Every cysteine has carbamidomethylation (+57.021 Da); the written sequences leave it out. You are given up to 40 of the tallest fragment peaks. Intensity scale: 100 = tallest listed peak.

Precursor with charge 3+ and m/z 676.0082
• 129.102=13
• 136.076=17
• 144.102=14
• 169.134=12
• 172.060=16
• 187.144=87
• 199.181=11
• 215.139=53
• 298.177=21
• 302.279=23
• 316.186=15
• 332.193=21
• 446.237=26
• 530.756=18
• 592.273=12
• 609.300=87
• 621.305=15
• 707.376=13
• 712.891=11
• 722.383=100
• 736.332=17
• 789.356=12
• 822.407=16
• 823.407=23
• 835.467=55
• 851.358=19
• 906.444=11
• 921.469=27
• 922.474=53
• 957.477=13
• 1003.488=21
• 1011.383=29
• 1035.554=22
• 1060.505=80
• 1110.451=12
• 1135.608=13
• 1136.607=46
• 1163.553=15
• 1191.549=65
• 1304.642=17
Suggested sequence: ITFRPDSADGMLLYNGQK, fairly high
Mods: none
Elemental formula: C89H140N24O28S
Theoretical neutral mass: 2024.9990 Da
Precursor mass error: +1.9 ppm
Explained intensity: 61%
Bonds covered: 8 of 17
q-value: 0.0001
Protein: Basement membrane-specific heparan sulfate proteoglycan core protein (HSPG2, P98160)
Location: 3690-3707
Protein's organism: Homo sapiens
Order not fixed by the main ion series: I1-T2, F3-D9, G16-K18
Fragment matches:
722.383,y6
187.144,a2
609.300,y5
1060.505,b10
1191.549,b11
835.467,y7
215.139,b2
446.237,y4
332.193,y3
1003.488,b9
530.756,b10²⁺
1304.642,b12
136.076,immonium Y
1163.553,a11
129.102,y1-H2O
592.273,y5-NH3
906.444,y16²⁺

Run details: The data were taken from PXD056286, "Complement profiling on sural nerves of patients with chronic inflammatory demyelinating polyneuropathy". Sample: Homo sapiens. The sample: material: sural nerve. Digestion of the proteins employed trypsin. Spectra from Q Exactive HF, fragmentation method HCD.